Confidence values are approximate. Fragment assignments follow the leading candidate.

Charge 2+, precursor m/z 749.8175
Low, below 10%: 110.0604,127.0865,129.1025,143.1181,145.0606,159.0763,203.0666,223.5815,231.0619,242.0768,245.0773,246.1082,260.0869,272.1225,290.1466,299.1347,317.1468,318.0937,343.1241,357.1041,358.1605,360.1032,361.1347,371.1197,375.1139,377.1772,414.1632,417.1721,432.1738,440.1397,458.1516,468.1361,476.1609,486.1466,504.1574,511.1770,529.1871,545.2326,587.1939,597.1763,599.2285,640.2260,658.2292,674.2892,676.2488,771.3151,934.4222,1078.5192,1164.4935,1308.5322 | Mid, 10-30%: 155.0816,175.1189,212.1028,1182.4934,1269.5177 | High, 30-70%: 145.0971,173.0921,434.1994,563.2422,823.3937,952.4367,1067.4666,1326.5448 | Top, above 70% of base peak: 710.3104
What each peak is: [(175.1189, "y1"), (290.1466, "y2"), (377.1772, "y3"), (434.1994, "y4"), (563.2422, "y5"), (710.3104, "y6"), (823.3937, "y7"), (952.4367, "y8"), (1067.4666, "y9"), (1182.4934, "y10"), (1269.5177, "y11"), (1326.5448, "y12"), (173.0921, "b2"), (317.1468, "b4"), (432.1738, "b5"), (676.2488, "b7"), (417.1721, "y4-NH3"), (545.2326, "y5-H2O"), (934.4222, "y8-H2O"), (1308.5322, "y12-H2O"), (155.0816, "b2-H2O"), (212.1028, "b3-H2O"), (299.1347, "b4-H2O"), (414.1632, "b5-H2O"), (529.1871, "b6-H2O"), (658.2292, "b7-H2O"), (771.3151, "b8-H2O"), (145.0971, "a2"), (145.0606, "internal-GS"), (159.0763, "internal-TG"), (203.0666, "internal-SD"), (231.0619, "internal-DD"), (242.0768, "internal-GSD-H2O"), (245.0773, "internal-DE"), (246.1082, "internal-TGS"), (260.0869, "internal-GSD"), (318.0937, "internal-SDD"), (358.1605, "internal-DEL"), (360.1032, "internal-DDE"), (361.1347, "internal-TGSD"), (375.1139, "internal-GSDD")]
Proposed peptides:
1. ATGSDDELFEGSDR, probability 0.99
Elemental formula: C60H91N17O28; Calculated monoisotopic mass: 1497.6219 Da; Mass error: -1.0 ppm; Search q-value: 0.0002; Observed mass: 1497.620 Da; Order not shown by the fragments: A1-T2

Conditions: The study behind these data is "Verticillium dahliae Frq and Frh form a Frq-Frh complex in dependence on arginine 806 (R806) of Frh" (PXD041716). Sampled organism(s): Verticillium dahliae JR2. Sample details: strain: JR2; material: mycelium; medium: simulated xylem medium; time: 2 days; extract: GFP pull-down eluate. The digest was prepared with trypsin. For these measurements the instrument was Q Exactive HF. Charge deconvolution was applied to those fragments whose charge was readable.